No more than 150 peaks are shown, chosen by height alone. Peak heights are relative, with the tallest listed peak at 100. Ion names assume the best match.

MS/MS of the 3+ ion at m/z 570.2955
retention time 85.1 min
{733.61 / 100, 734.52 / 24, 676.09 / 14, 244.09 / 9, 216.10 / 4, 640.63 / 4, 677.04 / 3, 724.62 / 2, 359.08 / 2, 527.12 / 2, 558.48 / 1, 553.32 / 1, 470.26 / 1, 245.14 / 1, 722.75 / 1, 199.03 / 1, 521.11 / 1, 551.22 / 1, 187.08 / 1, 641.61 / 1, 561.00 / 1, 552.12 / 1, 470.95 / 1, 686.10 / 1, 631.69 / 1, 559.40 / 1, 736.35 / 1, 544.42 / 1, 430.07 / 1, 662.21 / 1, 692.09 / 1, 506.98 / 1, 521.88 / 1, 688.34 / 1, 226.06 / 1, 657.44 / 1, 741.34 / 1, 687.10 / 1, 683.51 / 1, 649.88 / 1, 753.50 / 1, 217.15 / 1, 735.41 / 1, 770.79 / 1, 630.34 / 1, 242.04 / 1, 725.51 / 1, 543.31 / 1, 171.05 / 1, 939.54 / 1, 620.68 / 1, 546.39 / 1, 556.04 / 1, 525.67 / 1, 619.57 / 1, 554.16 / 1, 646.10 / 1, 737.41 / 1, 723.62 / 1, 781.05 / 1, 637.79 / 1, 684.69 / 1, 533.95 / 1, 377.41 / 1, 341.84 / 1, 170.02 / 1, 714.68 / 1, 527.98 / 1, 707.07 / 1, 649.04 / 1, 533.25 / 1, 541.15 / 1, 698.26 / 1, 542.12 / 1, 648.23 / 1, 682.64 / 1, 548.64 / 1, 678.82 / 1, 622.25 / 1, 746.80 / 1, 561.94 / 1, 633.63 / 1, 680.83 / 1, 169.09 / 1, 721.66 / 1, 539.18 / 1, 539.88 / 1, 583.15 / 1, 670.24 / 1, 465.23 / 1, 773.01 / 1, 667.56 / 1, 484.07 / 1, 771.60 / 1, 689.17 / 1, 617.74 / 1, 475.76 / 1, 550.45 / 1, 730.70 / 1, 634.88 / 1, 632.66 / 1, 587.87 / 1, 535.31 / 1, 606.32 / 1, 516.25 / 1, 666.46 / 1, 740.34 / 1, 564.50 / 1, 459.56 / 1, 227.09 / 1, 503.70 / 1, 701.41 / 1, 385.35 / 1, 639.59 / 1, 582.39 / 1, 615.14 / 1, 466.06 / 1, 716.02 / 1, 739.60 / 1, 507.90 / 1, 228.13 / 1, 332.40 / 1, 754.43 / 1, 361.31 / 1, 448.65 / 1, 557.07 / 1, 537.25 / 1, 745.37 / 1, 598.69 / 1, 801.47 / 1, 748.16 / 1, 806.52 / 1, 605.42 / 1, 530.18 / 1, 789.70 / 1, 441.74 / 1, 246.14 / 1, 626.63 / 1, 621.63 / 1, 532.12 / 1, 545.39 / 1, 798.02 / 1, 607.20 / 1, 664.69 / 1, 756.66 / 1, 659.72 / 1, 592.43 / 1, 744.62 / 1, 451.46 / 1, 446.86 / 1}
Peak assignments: y13++ (733.61), y12++ (676.09), b2 (244.09), a2 (216.10), y11++ (640.63), y13-H2O++ (724.62)
Top candidate: GWDAQVLGEAPYKFK [90%]
Modified residues: none
Theoretical neutral mass: 1707.8621 Da
Error: +1.5 ppm
Intensity explained: 61%
Bond coverage: 3 of 14

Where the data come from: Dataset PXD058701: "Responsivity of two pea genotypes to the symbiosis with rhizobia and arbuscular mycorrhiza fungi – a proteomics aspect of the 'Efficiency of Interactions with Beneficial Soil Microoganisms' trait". Sample origin: Lathyrus oleraceus. Roots ground frozen, phenol extraction with methanol/ammonium acetate precipitation, TCEP/iodoacetamide, trypsin digestion, C18 stage-tip cleanup; label-free nanoLC (PepMap C18) DDA on LTQ-Orbitrap XL. Experimental condition: strain: k-3358 (low responsive); material: root; treatment: non-inoculated control; time: 4 weeks growth; medium: non-sterile soil. The proteins had been digested by trypsin. Fragmentation type: CID. Low-resolution MS/MS; allow 0.5 m/z on fragment masses.